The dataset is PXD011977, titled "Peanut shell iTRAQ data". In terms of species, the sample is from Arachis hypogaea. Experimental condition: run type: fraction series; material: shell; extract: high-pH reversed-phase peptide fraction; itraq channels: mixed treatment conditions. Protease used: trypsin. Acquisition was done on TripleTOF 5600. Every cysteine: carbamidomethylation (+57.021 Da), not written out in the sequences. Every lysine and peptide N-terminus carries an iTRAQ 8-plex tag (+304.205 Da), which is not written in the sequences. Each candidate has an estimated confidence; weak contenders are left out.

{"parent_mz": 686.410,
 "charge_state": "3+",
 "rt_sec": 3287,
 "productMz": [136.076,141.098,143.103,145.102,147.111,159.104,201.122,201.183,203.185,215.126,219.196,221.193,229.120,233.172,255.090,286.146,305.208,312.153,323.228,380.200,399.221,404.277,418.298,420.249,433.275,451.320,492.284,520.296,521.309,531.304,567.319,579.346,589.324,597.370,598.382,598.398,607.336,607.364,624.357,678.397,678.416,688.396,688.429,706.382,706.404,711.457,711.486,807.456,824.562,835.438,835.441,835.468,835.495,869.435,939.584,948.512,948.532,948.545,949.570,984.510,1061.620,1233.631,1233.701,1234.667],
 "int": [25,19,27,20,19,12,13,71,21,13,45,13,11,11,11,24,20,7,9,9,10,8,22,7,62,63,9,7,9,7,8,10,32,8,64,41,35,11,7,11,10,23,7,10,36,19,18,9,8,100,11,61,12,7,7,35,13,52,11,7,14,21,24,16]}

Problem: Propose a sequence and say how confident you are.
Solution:
#1 QSSVELLGDLLFK 99%

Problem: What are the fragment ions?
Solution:
451.320: y1
598.382: y2
711.457: y3
824.562: y4
939.584: y5
433.275: b1
520.296: b2
607.336: b3
706.404: b4
835.441: b5
948.532: b6
1061.620: b7
589.324: b3-18
688.396: b4-18
579.346: a3
807.456: a5
399.221: internal LLGD